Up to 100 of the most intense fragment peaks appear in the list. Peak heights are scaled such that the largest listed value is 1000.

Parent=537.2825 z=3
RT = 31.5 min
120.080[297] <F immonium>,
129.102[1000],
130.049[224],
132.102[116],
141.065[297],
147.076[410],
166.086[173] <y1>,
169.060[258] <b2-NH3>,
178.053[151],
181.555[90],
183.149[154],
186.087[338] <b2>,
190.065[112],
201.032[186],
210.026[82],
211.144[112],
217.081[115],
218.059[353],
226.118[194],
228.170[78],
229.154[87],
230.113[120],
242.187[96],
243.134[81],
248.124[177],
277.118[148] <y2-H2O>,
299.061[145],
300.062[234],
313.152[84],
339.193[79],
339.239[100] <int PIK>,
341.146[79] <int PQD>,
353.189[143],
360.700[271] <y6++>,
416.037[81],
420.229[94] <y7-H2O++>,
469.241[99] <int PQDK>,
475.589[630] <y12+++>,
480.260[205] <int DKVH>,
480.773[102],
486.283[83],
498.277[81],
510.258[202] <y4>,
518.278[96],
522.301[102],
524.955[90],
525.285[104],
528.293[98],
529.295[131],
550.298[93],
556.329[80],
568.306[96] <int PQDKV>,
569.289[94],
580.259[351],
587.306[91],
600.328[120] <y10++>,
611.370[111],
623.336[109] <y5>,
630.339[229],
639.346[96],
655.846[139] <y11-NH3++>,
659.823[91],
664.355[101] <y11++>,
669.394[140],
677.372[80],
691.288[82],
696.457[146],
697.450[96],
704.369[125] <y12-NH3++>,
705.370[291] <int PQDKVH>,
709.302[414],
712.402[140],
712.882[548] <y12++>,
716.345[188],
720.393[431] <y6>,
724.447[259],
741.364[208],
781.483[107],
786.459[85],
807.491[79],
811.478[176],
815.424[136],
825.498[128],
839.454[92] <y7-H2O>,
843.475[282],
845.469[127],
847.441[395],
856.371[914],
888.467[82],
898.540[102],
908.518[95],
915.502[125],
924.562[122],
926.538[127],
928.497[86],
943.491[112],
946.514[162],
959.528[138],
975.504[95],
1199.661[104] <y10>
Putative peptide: ANPQDKVHPIKSEF
Certainty: 0.99
PTMs: none | Error: -0.2 ppm | Explained intensity: 29% | Backbone bonds with an ion: 7 of 13 | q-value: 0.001 | Protein's organism: Homo sapiens | Neutral mass: 1608.826 Da | Peptide ends: one end was not made by the enzyme

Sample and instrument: The sample was obtained from Homo sapiens. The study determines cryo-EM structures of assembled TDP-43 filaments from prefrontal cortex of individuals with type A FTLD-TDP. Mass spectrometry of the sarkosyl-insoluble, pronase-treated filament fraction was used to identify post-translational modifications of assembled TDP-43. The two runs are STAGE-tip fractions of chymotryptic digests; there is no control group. Sarkosyl-insoluble, pronase-treated TDP-43 filaments dissolved in HFIP, reduced, alkylated, chymotrypsin-digested, STAGE-tip fractionated; nanoLC C18 (HSS T3) on Orbitrap Eclipse, DDA HCD MS2. Cleaved with chymotrypsin. Run on Orbitrap Eclipse, fragmented with HCD.